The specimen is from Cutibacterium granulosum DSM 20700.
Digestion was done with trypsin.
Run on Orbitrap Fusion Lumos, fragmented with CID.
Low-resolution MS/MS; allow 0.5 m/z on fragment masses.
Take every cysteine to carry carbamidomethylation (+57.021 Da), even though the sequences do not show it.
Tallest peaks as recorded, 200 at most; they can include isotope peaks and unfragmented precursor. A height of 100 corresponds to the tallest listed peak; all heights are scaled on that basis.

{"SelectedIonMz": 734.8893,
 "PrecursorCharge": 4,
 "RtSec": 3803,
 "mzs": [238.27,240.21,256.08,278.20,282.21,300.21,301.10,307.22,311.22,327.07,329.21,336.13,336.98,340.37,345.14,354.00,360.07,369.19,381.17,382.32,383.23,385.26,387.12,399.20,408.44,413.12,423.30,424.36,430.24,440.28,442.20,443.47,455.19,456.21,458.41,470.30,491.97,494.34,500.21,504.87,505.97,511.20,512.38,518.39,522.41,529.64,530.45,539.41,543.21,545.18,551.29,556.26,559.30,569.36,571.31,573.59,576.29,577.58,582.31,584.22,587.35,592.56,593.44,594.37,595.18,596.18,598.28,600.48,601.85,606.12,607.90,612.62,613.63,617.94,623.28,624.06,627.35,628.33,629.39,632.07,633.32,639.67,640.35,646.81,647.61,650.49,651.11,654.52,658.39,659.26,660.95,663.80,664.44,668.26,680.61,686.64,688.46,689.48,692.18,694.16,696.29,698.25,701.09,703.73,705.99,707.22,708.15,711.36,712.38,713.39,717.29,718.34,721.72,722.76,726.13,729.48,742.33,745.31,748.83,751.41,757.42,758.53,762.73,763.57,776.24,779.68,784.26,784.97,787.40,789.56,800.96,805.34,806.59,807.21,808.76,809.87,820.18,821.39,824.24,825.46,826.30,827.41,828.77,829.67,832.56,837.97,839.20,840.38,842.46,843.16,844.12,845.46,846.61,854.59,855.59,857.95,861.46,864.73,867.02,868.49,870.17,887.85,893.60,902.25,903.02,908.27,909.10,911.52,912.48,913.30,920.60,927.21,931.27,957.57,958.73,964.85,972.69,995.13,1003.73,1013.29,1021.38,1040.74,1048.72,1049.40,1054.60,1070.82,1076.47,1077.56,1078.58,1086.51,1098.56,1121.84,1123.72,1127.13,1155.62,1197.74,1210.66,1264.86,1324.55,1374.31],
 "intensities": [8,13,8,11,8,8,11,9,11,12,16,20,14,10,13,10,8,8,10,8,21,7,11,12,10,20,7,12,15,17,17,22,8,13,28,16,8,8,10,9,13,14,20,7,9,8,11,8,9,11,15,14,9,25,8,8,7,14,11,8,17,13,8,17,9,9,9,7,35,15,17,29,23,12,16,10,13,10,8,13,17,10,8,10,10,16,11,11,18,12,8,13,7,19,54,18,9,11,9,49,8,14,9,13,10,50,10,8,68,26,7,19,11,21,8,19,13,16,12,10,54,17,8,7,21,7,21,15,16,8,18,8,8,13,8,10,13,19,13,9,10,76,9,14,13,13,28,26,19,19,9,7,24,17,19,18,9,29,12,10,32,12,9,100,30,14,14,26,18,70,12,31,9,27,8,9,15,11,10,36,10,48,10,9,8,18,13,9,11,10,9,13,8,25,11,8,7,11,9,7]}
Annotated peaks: 902.25 y16(2+); 827.41 y22(3+); 913.30 y25(3+); 1040.74 b20(2+); 601.85 y16(3+); 458.41 b5; 855.59 b17(2+); 587.35 b6; 633.32 y5; 787.40 b8; 345.14 b4; 1021.38 b10; 369.19 y3-H2O; 256.08 y2-H2O; 1210.66 y10-NH3
ID: LSSGIEVTAYIPGIGHNLQEHSM(ox)VLVR
Probability correct: 95%
Mods: oxidation on M23 | Monoisotopic mass: 2935.5226 Da | Precursor mass error: +1.9 ppm | Intensity explained: 15% | Bond coverage: 10 of 26 | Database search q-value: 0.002 | From protein: Small ribosomal subunit protein uS12 (rpsL, A0A9X5LUR3) | Species: Cutibacterium granulosum | Residues the ladder does not order: L1-S2, S3-G4, V7-T8, A9-Y10, P12-N17, L18-E20, H21-S22, M23-R27